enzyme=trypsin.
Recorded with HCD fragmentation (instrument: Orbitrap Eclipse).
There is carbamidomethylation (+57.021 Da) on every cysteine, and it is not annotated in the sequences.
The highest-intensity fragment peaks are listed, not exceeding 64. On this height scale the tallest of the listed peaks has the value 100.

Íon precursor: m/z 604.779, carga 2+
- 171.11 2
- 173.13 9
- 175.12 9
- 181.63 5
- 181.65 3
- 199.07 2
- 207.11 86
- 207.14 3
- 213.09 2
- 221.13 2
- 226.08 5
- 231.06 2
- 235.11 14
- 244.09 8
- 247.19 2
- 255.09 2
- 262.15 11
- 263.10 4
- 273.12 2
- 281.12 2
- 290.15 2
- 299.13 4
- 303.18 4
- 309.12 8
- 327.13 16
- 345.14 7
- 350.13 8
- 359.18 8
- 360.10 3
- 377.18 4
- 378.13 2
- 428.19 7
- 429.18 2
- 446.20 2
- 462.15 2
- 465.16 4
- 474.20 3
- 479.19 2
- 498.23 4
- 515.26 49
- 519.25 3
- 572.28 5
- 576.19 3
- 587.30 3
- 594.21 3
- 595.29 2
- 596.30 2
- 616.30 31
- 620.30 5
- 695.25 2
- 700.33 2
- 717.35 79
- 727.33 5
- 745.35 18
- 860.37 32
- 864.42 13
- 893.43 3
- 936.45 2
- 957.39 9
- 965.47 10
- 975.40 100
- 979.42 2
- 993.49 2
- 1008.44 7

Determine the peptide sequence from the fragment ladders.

The precursor has m/z 604.779 and charge 2+, which gives a neutral mass of 1207.543 Da.

Reading the y ions from the C-terminus, with water plus a proton (19.018) as the start:
y1 175.12: +156.10 = R
y2 303.18: +128.06 = Q
y4 519.25: +216.07 = possibly D + T, or E + S (order not shown)
y5 620.30: +101.05 = T
y6 717.35: +97.05 = P
y7 864.42: +147.07 = F
y8 965.47: +101.05 = T
From the final y ion to the whole peptide (MH+): 243.08 = possibly D + Q, or E + N (order not shown)

b ions, from the N-terminus, starting at a proton (1.007):
b2 244.09: +243.08 = possibly D + Q, or E + N, or G + W (order not shown)
b3 345.14: +101.05 = T

That gives <gap 243.08>TFPT<gap 216.07>QR; these steps do not settle the rest.

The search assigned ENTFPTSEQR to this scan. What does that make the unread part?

Gap 243.08 -> EN (243.086)
Gap 216.07 -> SE (216.075)
The peptide's calculated mass is 1207.547 Da.

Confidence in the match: confident
Matched peaks: 175.12 (y1+), 226.08 (b2-H2O+), 244.09 (b2+), 303.18 (y2+), 327.13 (b3-H2O+), 345.14 (b3+), 359.18 (y6++), 474.20 (b4-H2O+), 519.25 (y4+), 620.30 (y5+), 700.33 (y6-NH3+), 717.35 (y6+), 864.42 (y7+), 965.47 (y8+)